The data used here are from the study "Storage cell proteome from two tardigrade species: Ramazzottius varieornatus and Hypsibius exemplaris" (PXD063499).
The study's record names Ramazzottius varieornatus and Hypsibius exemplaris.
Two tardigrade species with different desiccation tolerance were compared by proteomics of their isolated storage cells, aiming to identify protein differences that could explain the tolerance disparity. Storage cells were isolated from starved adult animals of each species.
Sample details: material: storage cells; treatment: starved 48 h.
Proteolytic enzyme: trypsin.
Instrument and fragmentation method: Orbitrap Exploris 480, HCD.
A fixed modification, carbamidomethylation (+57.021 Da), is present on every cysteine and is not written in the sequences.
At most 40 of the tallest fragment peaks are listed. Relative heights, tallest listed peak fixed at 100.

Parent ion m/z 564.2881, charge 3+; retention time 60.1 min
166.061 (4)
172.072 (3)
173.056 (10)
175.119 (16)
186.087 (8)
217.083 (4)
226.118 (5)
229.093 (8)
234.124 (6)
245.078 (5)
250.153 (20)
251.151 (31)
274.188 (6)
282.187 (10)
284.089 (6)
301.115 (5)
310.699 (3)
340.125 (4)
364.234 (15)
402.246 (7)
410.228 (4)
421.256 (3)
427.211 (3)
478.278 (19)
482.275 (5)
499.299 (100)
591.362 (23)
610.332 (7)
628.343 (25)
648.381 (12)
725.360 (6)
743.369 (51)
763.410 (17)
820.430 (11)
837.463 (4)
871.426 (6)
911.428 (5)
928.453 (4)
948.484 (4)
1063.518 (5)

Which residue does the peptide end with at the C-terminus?
Arginine, written R.

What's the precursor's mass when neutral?
From (m/z − 1.00728) × 3 we get 1689.842 Da.

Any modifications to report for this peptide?
Modifications to report: none.

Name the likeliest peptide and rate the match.
LHIGGIGDGQDEPQVR
Confidence in the match: 99%

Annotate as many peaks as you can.
  175.12 y1
  274.19 y2
  402.25 y3
  499.30 y4
  250.15 y4^2
  628.34 y5
  743.37 y6
  871.43 y7
  928.45 y8
  251.15 b2
  364.23 b3
  421.26 b4
  478.28 b5
  591.36 b6
  648.38 b7
  763.41 b8
  820.43 b9
  948.48 b10
  1063.52 b11
  482.28 y4-NH3
  610.33 y5-H2O
  725.36 y6-H2O
  427.21 y7-H2O^2
  911.43 y8-NH3
  173.06 int(GD)
  186.09 int(GQ)
  217.08 int(DE-CO)
  226.12 int(PQ)
  245.08 int(DE)
  301.12 int(DGQ)

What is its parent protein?
Serine/arginine-rich splicing factor 2 (BV898_02344, A0A1W0X7U3, Hypsibius exemplaris), residues 87 to 102.